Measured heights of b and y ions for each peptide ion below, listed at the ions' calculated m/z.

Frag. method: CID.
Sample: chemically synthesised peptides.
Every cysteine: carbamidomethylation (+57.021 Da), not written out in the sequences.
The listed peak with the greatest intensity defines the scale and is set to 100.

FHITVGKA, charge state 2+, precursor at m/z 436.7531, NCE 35
218.150  2 y2
275.171  8 y3
285.135  97 b2
363.219  39 y7^2+
374.240  7 y4
392.229  15 b7^2+
398.219  35 b3
475.287  37 y5
499.266  7 b4
588.372  100 y6
598.335  13 b5
655.356  24 b6
725.430  2 y7
783.451  2 b7

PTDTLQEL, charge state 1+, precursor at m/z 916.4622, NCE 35
314.135  17 b3
389.203  8 y3
415.182  14 b4
502.287  5 y4
528.266  32 b5
603.335  5 y5
656.325  64 b6
718.362  3 y6
785.368  100 b7
819.409  2 y7

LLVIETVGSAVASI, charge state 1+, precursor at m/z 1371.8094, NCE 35
547.309  1 y6
568.370  3 b5
604.330  1 y7
669.418  3 b6
703.398  2 y8
768.487  15 b7
804.446  4 y9
825.508  8 b8
912.540  6 b9
933.489  2 y10
983.577  27 b10
1046.573  10 y11
1082.646  56 b11
1145.641  2 y12
1153.683  52 b12
1240.715  100 b13
1258.725  27 y13

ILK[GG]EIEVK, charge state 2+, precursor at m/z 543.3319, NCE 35
227.175  14 b2
244.658  4 y4^2+
246.181  41 y2
299.682  3 b4^2+
309.179  2 y5^2+
356.224  6 b5^2+
375.224  14 y3
420.745  8 b6^2+
430.248  52 y6^2+
469.313  52 b3
470.279  12 b7^2+
486.790  81 y7^2+
488.308  20 y4
598.356  15 b4
617.350  45 y5
711.440  19 b5
840.483  41 b6
859.488  100 y6
939.551  29 b7
972.572  9 y7

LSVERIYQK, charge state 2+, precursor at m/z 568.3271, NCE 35
201.123  7 b2
275.171  8 y2
276.163  6 y4^2+
293.171  1 b5^2+
300.192  3 b3
349.713  2 b6^2+
354.214  3 y5^2+
418.735  5 y6^2+
429.234  6 b4
431.245  3 b7^2+
438.235  27 y3
468.269  56 y7^2+
495.274  17 b8^2+
511.785  75 y8^2+
551.319  100 y4
585.336  23 b5
698.420  31 b6
707.420  28 y5
836.462  21 y6
861.483  58 b7
935.531  23 y7
989.541  70 b8
1022.563  6 y8

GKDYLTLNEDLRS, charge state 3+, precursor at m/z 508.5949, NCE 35
186.124  4 b2
262.151  10 y2
301.151  2 b3
310.156  2 y5^2+
339.676  6 b6^2+
367.177  25 y6^2+
375.235  16 y3
396.219  16 b7^2+
423.719  27 y7^2+
453.240  16 b8^2+
464.214  12 b4
474.243  45 y8^2+
490.262  100 y4
517.761  8 b9^2+
530.785  4 y9^2+
575.275  11 b10^2+
577.298  21 b5
612.317  2 y10^2+
619.305  25 y5
631.817  2 b11^2+
669.830  2 y11^2+
678.346  18 b6
709.867  36 b12^2+
733.348  44 y6
733.878  21 y12^2+
791.430  16 b7
846.432  5 y7
905.473  2 b8

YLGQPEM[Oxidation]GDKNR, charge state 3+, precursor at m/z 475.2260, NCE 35
277.155  14 b2
334.176  1 b3
368.674  1 y6^2+
417.257  1 y3
462.235  5 b4
481.722  4 y8^2+
545.751  2 y9^2+
574.262  100 y10^2+
630.804  9 y11^2+

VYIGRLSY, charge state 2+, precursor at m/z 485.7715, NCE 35
182.081  7 y1
263.139  47 b2
269.113  4 y2
354.706  14 y6^2+
376.223  9 b3
395.235  4 b7^2+
436.237  5 y7^2+
538.298  1 y4
589.346  2 b5
595.320  36 y5
702.430  6 b6
708.404  100 y6
789.462  12 b7
871.467  4 y7

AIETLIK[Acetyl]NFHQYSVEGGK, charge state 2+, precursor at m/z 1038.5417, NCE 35
390.198  12 y4
415.219  7 b4
489.267  5 y5
502.743  1 y9^2+
528.303  13 b5
536.805  3 b9^2+
576.299  26 y6
605.335  1 b10^2+
633.299  2 y11^2+
641.387  11 b6
669.364  1 b11^2+
718.352  19 y12^2+
739.362  39 y7
750.896  4 b12^2+
774.894  14 y13^2+
794.412  9 b13^2+
811.492  16 b7
831.436  13 y14^2+
843.946  6 b14^2+
867.421  31 y8
881.960  32 y15^2+
908.467  10 b15^2+
925.535  11 b8
936.978  7 b16^2+
946.481  27 y16^2+
965.489  10 b17^2+
1003.023  9 y17^2+
1004.480  68 y9
1072.604  16 b9
1151.548  42 y10
1209.663  29 b10
1265.591  100 y11
1337.721  43 b11
1435.696  88 y12
1500.785  42 b12
1548.781  35 y13
1587.817  10 b13
1661.865  8 y14
1686.885  17 b14
1762.912  3 y15
1815.928  33 b15
1872.949  5 b16
1891.955  1 y16
1929.970  3 b17

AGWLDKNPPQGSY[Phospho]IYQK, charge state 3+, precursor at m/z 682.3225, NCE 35
275.171  2 y2
276.163  2 y4^2+
315.145  28 b3
393.201  3 b7^2+
397.678  5 y5^2+
428.229  20 b4
438.235  7 y3
441.727  10 b8^2+
469.705  12 y7^2+
490.253  5 b9^2+
533.734  6 y8^2+
543.256  16 b5
551.319  12 y4
554.283  22 b10^2+
582.793  48 b11^2+
626.309  14 b12^2+
630.787  94 y10^2+
671.351  13 b6
747.824  13 b13^2+
751.856  15 y12^2+
785.394  57 b7
794.348  8 y5
804.366  5 b14^2+
809.369  87 y13^2+
865.911  100 y14^2+
881.380  12 y6
882.447  17 b8
885.898  23 b15^2+
938.402  30 y7
949.927  13 b16^2+
958.951  9 y15^2+
979.500  5 b9
987.461  7 y16^2+
1066.460  6 y8
1107.558  4 b10
1163.513  8 y9
1164.580  4 b11
1260.566  3 y10